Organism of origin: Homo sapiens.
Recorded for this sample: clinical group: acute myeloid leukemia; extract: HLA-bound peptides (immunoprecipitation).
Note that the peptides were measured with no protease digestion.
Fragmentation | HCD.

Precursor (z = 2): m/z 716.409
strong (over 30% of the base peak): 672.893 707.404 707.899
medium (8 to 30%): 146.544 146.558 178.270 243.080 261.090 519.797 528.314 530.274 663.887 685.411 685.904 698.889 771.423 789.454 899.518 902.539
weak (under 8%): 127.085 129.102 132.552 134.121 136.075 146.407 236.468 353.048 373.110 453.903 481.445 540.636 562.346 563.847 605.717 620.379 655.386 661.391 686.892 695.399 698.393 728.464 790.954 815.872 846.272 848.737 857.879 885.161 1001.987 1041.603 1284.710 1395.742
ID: [+42.0106]-SMLRLQKRLASS
Confidence: 0.99
Mods: acetylation on the N-terminus
Calculated monoisotopic mass: 1430.8028 Da
Cleavages seen: 8 of 11
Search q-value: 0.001
Protein: Large ribosomal subunit protein eL19 (RPL19, P84098)
Location: 2-13
Species: Homo sapiens
Precursor neutral mass: 1430.803 Da
Ion assignments: 661.391 y6, 789.454 y7, 902.539 y8, 261.090 b2, 530.274 b4, 771.423 b6, 899.518 b7, 528.314 b8 2+, 620.379 b10 2+, 663.887 b11 2+, 1041.603 y9-NH3, 243.080 b2-H2O, 519.797 b8-NH3 2+, 655.386 b11-NH3 2+, 707.404 prec-H2O 2+, 707.899 prec-NH3 2+